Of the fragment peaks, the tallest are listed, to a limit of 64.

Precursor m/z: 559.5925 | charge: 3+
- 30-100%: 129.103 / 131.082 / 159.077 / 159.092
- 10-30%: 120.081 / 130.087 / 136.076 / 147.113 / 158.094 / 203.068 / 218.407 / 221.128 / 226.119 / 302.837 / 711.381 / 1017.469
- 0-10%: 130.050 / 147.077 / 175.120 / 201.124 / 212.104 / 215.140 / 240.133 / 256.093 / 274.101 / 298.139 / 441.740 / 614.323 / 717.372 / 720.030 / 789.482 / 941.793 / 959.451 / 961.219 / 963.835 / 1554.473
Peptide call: SADSIWANDRDANNK, highly likely
PTMs: none
Chemical formula: C68H105N23O27
Calculated monoisotopic mass: 1675.7550 Da
Error: +0.4 ppm
Cleavages seen: 6 of 14
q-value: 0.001
Precursor neutral mass: 1675.756 Da
Cleavage: one end was not made by the enzyme
Order not shown by the fragments: S1-A2, S4-W6, A7-D9, R10-N13
Peak labels: y1 (147.113) | y2++ (131.082) | y6 (717.372) | y9 (1017.469) | b2 (159.077) | b3 (274.101) | y1-H2O (129.103) | y1-NH3 (130.087) | b3-H2O (256.093) | imm W (159.092)

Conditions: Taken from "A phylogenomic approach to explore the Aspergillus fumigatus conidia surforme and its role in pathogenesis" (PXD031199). The sample: material: conidial surface peptides (trypsin shaving); medium: potato dextrose agar. Digested with trypsin. The peptides were measured on Q Exactive HF.